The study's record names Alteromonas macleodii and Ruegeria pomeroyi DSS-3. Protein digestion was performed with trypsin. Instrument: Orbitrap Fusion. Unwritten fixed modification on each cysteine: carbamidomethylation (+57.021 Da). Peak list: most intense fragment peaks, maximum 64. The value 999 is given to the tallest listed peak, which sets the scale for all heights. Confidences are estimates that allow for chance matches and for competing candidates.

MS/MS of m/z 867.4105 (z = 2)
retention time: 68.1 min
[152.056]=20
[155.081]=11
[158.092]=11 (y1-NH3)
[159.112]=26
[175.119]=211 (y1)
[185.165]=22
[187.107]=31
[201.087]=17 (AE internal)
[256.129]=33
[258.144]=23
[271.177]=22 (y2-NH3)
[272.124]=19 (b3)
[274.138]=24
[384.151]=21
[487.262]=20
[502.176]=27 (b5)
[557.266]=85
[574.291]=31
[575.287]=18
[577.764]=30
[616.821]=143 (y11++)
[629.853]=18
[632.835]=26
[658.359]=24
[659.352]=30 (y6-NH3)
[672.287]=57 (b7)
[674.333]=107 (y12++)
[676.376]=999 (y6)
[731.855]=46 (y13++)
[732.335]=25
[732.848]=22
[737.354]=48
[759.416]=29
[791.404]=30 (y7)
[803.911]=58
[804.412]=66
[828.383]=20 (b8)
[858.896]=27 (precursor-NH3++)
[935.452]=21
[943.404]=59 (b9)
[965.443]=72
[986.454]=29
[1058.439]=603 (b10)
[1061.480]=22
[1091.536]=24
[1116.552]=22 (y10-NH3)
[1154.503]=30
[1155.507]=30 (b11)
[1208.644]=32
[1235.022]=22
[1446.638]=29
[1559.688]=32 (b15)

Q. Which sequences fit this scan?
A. AAEDDVARDDPYGALR (near certain)